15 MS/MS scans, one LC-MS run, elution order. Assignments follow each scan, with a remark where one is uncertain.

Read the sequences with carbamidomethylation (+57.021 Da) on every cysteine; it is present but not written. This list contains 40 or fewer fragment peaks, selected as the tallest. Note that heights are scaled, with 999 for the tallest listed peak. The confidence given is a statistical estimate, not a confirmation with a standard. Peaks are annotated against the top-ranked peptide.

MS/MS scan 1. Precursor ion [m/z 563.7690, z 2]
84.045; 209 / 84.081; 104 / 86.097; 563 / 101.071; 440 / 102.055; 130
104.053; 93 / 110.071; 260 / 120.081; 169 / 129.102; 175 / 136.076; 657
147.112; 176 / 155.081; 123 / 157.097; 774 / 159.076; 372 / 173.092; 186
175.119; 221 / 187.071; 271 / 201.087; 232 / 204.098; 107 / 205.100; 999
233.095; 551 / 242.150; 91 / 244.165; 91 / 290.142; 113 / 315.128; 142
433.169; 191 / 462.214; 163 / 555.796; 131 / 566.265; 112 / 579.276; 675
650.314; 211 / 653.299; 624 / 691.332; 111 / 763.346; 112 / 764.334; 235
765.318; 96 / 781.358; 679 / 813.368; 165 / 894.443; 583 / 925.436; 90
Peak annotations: [(84.045, "immonium Q-NH3"), (86.097, "immonium L/I"), (101.071, "immonium Q"), (104.053, "immonium M"), (136.076, "immonium Y"), (175.119, "y1"), (205.100, "a2"), (233.095, "b2"), (242.150, "internal IQ"), (566.265, "y4"), (653.299, "y5"), (763.346, "y6-H2O"), (764.334, "y6-NH3"), (781.358, "y6"), (894.443, "y7")]
Best hit: TMIQSNYNR
Confidence in the match: confident, 99%
Precursor mass error: -0.2 ppm
Matched intensity: 54%
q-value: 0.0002
Stretches of unproven order: T1-M2, N6-N8

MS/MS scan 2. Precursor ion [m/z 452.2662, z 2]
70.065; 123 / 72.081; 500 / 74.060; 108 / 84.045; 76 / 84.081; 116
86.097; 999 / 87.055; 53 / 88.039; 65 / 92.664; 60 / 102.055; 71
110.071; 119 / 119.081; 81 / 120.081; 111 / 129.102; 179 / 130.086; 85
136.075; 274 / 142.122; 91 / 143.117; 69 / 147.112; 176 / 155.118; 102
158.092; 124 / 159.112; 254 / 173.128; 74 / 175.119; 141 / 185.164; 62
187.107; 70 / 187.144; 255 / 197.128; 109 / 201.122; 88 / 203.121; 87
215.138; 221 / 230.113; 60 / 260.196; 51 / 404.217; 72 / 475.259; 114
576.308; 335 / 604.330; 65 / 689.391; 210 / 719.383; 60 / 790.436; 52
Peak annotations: [(74.060, "immonium T"), (84.045, "immonium E-H2O"), (86.097, "immonium L/I"), (102.055, "immonium E"), (158.092, "y1-NH3"), (175.119, "y1"), (187.144, "a2"), (197.128, "b2-H2O"), (215.138, "b2"), (475.259, "y3"), (689.391, "y5"), (790.436, "y6")]
Best hit: ITTLEK(carb)R
Confidence in the match: tentative, 45%
Runners-up: LTTIEK(carb)R (tentative, 45%); none of these (doubtful, 10%)
These differ only by I and L, which have the same mass.

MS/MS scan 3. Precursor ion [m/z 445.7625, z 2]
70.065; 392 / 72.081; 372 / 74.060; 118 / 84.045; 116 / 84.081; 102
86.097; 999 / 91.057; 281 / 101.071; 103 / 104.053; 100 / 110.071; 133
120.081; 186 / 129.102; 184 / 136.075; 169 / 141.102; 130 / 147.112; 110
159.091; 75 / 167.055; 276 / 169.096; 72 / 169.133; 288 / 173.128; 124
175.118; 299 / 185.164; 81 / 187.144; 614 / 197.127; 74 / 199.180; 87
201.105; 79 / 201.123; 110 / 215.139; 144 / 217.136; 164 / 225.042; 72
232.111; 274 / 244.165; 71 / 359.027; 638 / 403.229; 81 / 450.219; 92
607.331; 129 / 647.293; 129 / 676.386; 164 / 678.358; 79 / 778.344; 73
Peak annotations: [(74.060, "a1"), (84.045, "immonium E-H2O"), (84.081, "immonium K-NH3"), (86.097, "immonium L/I"), (129.102, "y1-H2O"), (147.112, "y1"), (187.144, "a2"), (197.127, "b2-H2O"), (215.139, "b2"), (450.219, "y4"), (676.386, "y6")]
Best hit: TILLSSEK
Confidence in the match: doubtful, 35%
Runners-up: none of these (leaning, 65%)

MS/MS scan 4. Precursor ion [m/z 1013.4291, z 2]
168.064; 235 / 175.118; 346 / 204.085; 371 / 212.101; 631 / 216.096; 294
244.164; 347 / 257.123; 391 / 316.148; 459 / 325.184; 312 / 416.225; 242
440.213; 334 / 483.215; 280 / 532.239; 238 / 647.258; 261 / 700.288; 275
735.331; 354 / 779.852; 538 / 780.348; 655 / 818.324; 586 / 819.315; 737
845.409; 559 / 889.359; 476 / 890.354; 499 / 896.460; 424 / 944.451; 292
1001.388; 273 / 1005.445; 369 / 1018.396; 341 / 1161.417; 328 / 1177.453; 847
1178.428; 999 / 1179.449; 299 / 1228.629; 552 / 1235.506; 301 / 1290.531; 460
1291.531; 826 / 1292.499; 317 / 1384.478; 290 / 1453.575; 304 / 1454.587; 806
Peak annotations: [(257.123, "internal AGQ"), (316.148, "b3"), (532.239, "y5"), (647.258, "y6"), (735.331, "b7"), (819.315, "y8"), (890.354, "y9"), (1001.388, "y10-NH3"), (1018.396, "y10"), (1161.417, "y11-NH3"), (1178.428, "y11"), (1291.531, "y12"), (1454.587, "y13")]
Best hit: LSDAGQYLCQAGDDSN(-nh3)SNK
Confidence in the match: doubtful, 35%
Runners-up: LSDAGQYLCQAGDDSNSN(-nh3)K (doubtful, 35%); none of these (doubtful, 30%)
The fragments leave the site open.

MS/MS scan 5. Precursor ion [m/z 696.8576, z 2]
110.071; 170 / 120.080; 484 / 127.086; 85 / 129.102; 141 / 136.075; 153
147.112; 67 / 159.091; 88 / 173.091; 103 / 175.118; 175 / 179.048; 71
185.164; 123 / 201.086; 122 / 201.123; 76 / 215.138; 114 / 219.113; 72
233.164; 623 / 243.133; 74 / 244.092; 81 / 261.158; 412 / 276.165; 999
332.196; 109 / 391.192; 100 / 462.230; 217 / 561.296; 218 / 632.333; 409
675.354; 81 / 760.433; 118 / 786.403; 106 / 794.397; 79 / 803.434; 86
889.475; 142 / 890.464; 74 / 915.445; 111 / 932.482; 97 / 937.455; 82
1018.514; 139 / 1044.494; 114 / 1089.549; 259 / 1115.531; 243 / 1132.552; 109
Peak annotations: [(120.080, "immonium F"), (173.091, "internal AE-CO"), (175.118, "y1"), (201.086, "internal AE"), (219.113, "internal FA"), (233.164, "a2"), (261.158, "b2"), (276.165, "y2"), (332.196, "b3"), (391.192, "y3"), (462.230, "y4"), (561.296, "y5"), (632.333, "y6"), (786.403, "y7-NH3"), (803.434, "y7"), (915.445, "y8-NH3"), (932.482, "y8"), (1044.494, "y9-NH3"), (1115.531, "y10-NH3"), (1132.552, "y10")]
Best hit: LFAEEK(carb)AVADTR
Confidence in the match: fairly confident, 90%
Precursor mass error: -2.8 ppm
Matched intensity: 69%
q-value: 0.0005
Stretches of unproven order: L1-F2

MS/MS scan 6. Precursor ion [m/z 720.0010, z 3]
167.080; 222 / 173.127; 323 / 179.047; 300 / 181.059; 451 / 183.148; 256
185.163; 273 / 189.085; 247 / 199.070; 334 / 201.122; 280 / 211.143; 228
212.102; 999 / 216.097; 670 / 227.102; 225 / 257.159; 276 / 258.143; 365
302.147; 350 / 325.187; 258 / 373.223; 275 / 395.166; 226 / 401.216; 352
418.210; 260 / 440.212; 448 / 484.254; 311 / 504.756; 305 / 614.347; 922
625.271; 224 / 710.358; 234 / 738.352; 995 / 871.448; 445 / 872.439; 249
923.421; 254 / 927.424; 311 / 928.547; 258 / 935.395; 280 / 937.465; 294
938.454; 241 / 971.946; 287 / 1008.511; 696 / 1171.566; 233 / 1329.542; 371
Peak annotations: nothing assigned
Best hit: no peptide assigned

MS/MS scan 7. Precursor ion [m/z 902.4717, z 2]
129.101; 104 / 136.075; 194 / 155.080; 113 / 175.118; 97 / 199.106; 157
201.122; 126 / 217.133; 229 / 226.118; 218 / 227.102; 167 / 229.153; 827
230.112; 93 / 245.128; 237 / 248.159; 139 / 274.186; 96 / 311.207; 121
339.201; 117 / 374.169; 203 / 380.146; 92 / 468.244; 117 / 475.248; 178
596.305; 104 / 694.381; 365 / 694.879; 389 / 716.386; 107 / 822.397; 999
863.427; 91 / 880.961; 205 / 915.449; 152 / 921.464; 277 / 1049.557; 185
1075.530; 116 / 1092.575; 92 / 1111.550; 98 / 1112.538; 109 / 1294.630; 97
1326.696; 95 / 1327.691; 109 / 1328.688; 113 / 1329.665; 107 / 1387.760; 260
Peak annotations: [(129.101, "y1-H2O"), (136.075, "immonium Y"), (226.118, "internal PGA"), (248.159, "y2"), (339.201, "internal PGAI"), (468.244, "y4"), (596.305, "y5"), (694.381, "y13²⁺"), (694.879, "y13²⁺ iso1"), (822.397, "y7"), (921.464, "y8"), (1049.557, "y9"), (1387.760, "y13")]
Best hit: (carb)-FPEPGAIKVPEQGYTK
Confidence in the match: doubtful, 35%
Runners-up: FPEPGAIK(carb)VPEQGYTK (doubtful, 20%); none of these (tentative, 45%)
The fragments leave the site open.

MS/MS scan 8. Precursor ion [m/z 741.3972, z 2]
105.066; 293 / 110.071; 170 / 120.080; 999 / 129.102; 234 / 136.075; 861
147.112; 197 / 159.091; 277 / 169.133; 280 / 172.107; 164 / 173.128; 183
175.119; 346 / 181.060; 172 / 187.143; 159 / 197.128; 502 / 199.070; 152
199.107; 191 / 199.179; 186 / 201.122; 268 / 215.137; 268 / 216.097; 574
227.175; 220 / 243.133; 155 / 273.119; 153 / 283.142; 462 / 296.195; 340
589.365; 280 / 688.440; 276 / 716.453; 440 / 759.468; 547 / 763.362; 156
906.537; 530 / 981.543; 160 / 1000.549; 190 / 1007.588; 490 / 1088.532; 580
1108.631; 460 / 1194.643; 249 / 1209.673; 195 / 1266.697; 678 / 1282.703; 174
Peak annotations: [(120.080, "immonium F"), (173.128, "internal VT-CO"), (175.119, "y1"), (199.070, "b2-NH3"), (199.179, "internal IL-CO"), (201.122, "internal VT"), (216.097, "b2"), (227.175, "internal IL"), (273.119, "b3"), (589.365, "y5"), (688.440, "y6"), (759.468, "y7"), (906.537, "y8"), (1007.588, "y9"), (1108.631, "y10"), (1209.673, "y11"), (1266.697, "y12")]
Best hit: SQGTTTFAVTSILR
Confidence in the match: confident, 99%
Precursor mass error: -5.9 ppm
Matched intensity: 49%
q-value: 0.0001
Stretches of unproven order: S1-Q2, T10-L13

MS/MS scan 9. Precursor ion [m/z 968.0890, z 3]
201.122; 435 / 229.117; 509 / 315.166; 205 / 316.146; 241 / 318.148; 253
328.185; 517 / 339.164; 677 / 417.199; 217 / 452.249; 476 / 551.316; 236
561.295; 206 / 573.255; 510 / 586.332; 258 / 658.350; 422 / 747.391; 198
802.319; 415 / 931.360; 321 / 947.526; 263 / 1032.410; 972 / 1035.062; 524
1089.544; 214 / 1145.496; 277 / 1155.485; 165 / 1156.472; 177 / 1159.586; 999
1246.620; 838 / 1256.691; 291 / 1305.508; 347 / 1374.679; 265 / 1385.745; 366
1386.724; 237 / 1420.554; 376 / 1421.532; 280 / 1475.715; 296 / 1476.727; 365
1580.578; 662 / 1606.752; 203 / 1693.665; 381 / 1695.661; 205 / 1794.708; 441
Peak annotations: [(316.146, "internal SLD"), (318.148, "b3"), (328.185, "internal LDV"), (573.255, "y4"), (802.319, "y6"), (931.360, "y7"), (1032.410, "y8"), (1145.496, "y9"), (1155.485, "y19²⁺"), (1305.508, "y10"), (1420.554, "y11"), (1580.578, "y12"), (1693.665, "y13"), (1794.708, "y14")]
Best hit: LGM(ox)SSVTSLDVTLCDCITENDCTHR at M+2
Confidence in the match: confident, 99%
Matched intensity: 39%
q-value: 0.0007
Stretches of unproven order: L1-M3, S4-V6, T7-V11, N20-D21, C22-R25

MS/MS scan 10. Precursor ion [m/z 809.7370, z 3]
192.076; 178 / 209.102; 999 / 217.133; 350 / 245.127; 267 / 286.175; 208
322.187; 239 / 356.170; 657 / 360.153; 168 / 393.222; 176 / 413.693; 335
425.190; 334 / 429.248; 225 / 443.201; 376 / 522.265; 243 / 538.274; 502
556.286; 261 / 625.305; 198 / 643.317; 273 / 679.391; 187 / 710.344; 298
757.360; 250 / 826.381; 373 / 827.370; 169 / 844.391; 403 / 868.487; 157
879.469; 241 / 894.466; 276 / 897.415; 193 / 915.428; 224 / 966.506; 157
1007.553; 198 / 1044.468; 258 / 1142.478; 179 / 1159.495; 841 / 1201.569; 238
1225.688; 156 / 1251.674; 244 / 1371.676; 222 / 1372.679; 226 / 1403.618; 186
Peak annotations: [(209.102, "b2"), (217.133, "internal PF-CO"), (245.127, "internal PF"), (286.175, "y2-NH3"), (322.187, "internal AIH"), (356.170, "b3"), (360.153, "internal DPF"), (393.222, "internal AIHA"), (413.693, "b8-H2O²⁺"), (425.190, "b4-H2O"), (429.248, "internal PFIA"), (443.201, "b4"), (538.274, "b5-H2O"), (556.286, "b5"), (625.305, "b6-H2O"), (643.317, "b6"), (679.391, "internal PFIAIH"), (710.344, "y6-NH3"), (757.360, "b7"), (826.381, "b8-H2O"), (827.370, "b8-NH3"), (844.391, "b8"), (894.466, "y8-NH3"), (897.415, "b9-H2O"), (915.428, "b9"), (1007.553, "y9-NH3"), (1044.468, "b10"), (1142.478, "b11-NH3"), (1159.495, "b11"), (1251.674, "y11-NH3"), (1403.618, "b13")]
Best hit: AHFSISNSAEDPFIAIHAESK(carb)L
Confidence in the match: fairly confident, 90%
Precursor mass error: +1.0 ppm
Matched intensity: 84%
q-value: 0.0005
Stretches of unproven order: A1-H2, P12-F13, I14-L22

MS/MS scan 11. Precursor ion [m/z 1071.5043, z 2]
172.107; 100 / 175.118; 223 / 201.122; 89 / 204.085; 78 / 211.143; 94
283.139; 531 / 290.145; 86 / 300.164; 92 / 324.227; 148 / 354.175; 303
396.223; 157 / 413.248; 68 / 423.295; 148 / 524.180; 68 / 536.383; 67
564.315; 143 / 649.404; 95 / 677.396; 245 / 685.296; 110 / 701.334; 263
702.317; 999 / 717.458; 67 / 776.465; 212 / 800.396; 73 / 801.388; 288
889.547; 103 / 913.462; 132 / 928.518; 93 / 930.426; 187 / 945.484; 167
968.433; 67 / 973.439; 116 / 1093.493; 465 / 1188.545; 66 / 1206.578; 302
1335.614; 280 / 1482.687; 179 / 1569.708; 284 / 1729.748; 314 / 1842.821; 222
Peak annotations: [(175.118, "y1"), (283.139, "b2-NH3"), (290.145, "y2"), (300.164, "b2"), (396.223, "b3-NH3"), (413.248, "b3"), (524.180, "internal CSFE"), (685.296, "y5-NH3"), (702.317, "y5"), (801.388, "y6"), (930.426, "y7"), (1093.493, "y8"), (1206.578, "y9"), (1335.614, "y10"), (1482.687, "y11"), (1569.708, "y12"), (1729.748, "y13"), (1842.821, "y14")]
Best hit: K(carb)QLCSFEIYEVPWEDR
Confidence in the match: tentative, 45%
Runners-up: (carb)-KQLCSFEIYEVPWEDR (tentative, 40%)
The fragments leave the site open.

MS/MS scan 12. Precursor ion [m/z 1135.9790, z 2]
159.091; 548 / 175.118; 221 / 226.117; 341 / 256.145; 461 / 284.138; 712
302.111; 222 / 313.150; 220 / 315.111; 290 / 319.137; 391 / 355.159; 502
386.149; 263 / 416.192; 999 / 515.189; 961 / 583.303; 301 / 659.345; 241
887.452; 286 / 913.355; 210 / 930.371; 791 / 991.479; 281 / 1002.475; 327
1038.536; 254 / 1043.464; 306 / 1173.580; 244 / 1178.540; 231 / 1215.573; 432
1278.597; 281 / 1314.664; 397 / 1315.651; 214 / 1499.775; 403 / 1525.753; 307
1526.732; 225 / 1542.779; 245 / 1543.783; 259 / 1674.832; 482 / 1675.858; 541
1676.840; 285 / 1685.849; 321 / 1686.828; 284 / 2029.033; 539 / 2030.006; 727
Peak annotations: [(159.091, "immonium W"), (302.111, "y2-NH3"), (315.111, "internal PGC"), (319.137, "y2"), (386.149, "internal PGCA"), (416.192, "y3"), (515.189, "internal PGCAE"), (913.355, "y8-NH3"), (930.371, "y8"), (1043.464, "y9")]
Best hit: DLCGCYSVSSVLPGCAEPWN
Confidence in the match: tentative, 60%
Runners-up: none of these (tentative, 40%)

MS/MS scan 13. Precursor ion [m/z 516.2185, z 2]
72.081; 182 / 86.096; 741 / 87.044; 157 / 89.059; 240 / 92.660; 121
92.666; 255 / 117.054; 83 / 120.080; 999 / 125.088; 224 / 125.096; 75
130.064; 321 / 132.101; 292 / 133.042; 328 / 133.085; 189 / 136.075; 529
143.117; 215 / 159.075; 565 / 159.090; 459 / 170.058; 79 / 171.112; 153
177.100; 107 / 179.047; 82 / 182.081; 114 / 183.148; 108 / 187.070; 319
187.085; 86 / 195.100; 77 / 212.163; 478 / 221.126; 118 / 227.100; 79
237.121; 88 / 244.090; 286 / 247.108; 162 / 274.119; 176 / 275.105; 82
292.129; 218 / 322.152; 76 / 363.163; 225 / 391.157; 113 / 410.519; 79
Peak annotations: [(86.096, "immonium L/I"), (120.080, "immonium F"), (132.101, "y1"), (133.042, "immonium C(cam)"), (136.075, "immonium Y"), (159.075, "a2"), (159.090, "immonium W"), (187.070, "b2"), (244.090, "b3"), (274.119, "y2-H2O"), (292.129, "y2"), (363.163, "a4"), (391.157, "b4")]
Best hit: DAGFYWCL
Confidence in the match: confident, 98%
Precursor mass error: +0.6 ppm
Matched intensity: 57%
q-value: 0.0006
Stretches of unproven order: D1-A2, Y5-W6

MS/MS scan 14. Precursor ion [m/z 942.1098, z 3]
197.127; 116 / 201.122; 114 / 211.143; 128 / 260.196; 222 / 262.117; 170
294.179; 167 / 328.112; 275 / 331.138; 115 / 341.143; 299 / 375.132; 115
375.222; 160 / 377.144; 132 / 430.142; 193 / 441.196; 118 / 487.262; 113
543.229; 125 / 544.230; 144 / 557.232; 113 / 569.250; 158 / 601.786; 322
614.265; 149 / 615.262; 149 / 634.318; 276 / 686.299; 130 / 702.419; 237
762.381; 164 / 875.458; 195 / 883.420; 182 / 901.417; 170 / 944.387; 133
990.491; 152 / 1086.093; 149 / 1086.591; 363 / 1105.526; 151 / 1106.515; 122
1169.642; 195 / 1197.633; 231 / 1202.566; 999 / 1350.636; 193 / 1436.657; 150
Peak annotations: [(260.196, "y2"), (328.112, "internal PDD"), (331.138, "internal SGW"), (341.143, "internal PEN"), (375.132, "internal CVD"), (375.222, "y3"), (441.196, "internal PDDL"), (569.250, "internal PDDLQ"), (601.786, "y10²⁺"), (634.318, "y5"), (762.381, "y6"), (875.458, "y7"), (883.420, "b9-H2O"), (990.491, "y8"), (1105.526, "y9"), (1202.566, "y10"), (1436.657, "y12")]
Best hit: LASGWGSIEPENFSFPDDLQCVDLK
Confidence in the match: fairly confident, 90%
Precursor mass error: +0.5 ppm
Matched intensity: 52%
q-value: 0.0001
Stretches of unproven order: L1-F13, S14-F15, C21-V22, L24-K25

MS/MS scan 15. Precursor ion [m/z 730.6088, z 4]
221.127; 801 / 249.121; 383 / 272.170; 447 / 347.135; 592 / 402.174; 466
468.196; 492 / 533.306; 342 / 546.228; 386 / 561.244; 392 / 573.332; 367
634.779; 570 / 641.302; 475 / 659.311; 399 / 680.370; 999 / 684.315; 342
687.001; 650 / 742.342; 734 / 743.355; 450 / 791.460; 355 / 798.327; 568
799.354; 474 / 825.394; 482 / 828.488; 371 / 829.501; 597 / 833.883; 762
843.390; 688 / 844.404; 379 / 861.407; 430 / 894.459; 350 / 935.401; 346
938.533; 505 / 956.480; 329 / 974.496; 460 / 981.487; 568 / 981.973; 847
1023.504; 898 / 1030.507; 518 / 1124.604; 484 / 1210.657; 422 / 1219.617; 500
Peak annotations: [(402.174, "b3"), (546.228, "b5"), (641.302, "b6-H2O"), (659.311, "b6"), (687.001, "y17³⁺"), (742.342, "b7-H2O"), (743.355, "b19³⁺"), (791.460, "y7"), (843.390, "b8-H2O"), (861.407, "b8"), (938.533, "y8"), (981.487, "y16²⁺"), (1124.604, "y9")]
Best hit: TYHGSLTTPPCTENVHWFVLADFVK
Confidence in the match: fairly confident, 90%
Precursor mass error: -0.0 ppm
Matched intensity: 32%
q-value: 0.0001
Stretches of unproven order: T1-H3, G4-S5, P10-H16, L20-K25

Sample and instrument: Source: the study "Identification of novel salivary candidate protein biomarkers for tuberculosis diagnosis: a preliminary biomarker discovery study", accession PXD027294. The sample was prepared from Homo sapiens. Experimental condition: material: saliva. Digestion was done with trypsin. Run on Q Exactive, fragmented with HCD.